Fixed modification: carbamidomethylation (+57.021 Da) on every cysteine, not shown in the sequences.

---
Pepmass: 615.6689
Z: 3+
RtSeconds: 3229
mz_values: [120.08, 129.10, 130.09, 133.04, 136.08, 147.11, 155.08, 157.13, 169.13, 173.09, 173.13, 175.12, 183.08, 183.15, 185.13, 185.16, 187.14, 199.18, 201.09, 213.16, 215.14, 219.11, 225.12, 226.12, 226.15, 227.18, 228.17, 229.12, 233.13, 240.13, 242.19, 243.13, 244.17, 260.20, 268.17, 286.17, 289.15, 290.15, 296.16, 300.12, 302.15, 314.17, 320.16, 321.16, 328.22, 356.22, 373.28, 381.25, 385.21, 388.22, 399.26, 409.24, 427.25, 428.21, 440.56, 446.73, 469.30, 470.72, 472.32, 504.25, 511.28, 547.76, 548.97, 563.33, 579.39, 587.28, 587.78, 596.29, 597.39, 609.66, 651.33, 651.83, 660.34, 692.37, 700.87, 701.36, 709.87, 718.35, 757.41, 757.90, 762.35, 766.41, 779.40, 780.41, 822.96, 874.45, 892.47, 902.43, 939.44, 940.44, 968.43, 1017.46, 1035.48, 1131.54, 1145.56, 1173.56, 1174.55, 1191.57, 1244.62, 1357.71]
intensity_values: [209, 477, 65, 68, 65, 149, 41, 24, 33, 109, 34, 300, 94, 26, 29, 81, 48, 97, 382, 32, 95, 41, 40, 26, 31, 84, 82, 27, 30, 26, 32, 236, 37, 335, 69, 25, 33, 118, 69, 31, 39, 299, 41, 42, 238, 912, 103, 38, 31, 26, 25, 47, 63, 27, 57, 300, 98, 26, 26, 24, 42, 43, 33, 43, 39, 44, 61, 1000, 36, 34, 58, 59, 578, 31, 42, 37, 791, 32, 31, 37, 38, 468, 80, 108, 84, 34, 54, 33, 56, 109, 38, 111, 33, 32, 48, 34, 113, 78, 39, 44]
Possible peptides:
- EAIIVKPSDIFGREDR, high, 99%
Elemental formula: C81H133N23O26
Calculated monoisotopic mass: 1843.9792 Da
Precursor mass error: +3.1 ppm
Explained intensity: 58%
Cleavages seen: 10 of 15
Protein match: NADH dehydrogenase [ubiquinone] 1 alpha subcomplex subunit 9, mitochondrial (NDUFA9, Q16795)
Neutral mass: 1843.985 Da
Annotation:
m/z 120.08: imm(F)
m/z 157.13: internal AI-28
m/z 173.09: a(2)
m/z 175.12: y(1)
m/z 183.08: b(2)-18
m/z 185.13: internal AI
m/z 185.16: internal IV-28
m/z 199.18: internal II-28
m/z 201.09: b(2)
m/z 213.16: internal IV
m/z 226.15: internal KP
m/z 227.18: internal II
m/z 228.17: internal VK
m/z 229.12: internal DI
m/z 286.17: a(3)
m/z 290.15: y(2)
m/z 296.16: b(3)-18
m/z 300.12: internal PSD
m/z 314.17: b(3)
m/z 399.26: a(4)
m/z 409.24: b(4)-18
m/z 427.25: b(4)
m/z 428.21: internal KPSD
m/z 446.73: y(7)^2+
m/z 504.25: y(8)^2+
m/z 511.28: y(13)^3+
m/z 547.76: y(9)^2+
m/z 548.97: y(14)^3+
m/z 587.28: y(10)-18^2+
m/z 587.78: y(10)-17^2+
m/z 596.29: y(10)^2+
m/z 609.66: precursor-18^3+
m/z 651.33: y(11)-18^2+
m/z 651.83: y(11)-17^2+
m/z 660.34: y(11)^2+
m/z 700.87: y(12)-18^2+
m/z 701.36: y(12)-17^2+
m/z 709.87: y(12)^2+
m/z 757.41: y(13)-18^2+
m/z 757.90: y(13)-17^2+
m/z 762.35: y(6)-17
m/z 766.41: y(13)^2+
m/z 822.96: y(14)^2+
m/z 874.45: y(7)-18
m/z 892.47: y(7)
m/z 1173.56: y(10)-18
m/z 1174.55: y(10)-17
m/z 1191.57: y(10)

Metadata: The origin of the sample is Homo sapiens. The spectra were recorded with HCD fragmentation.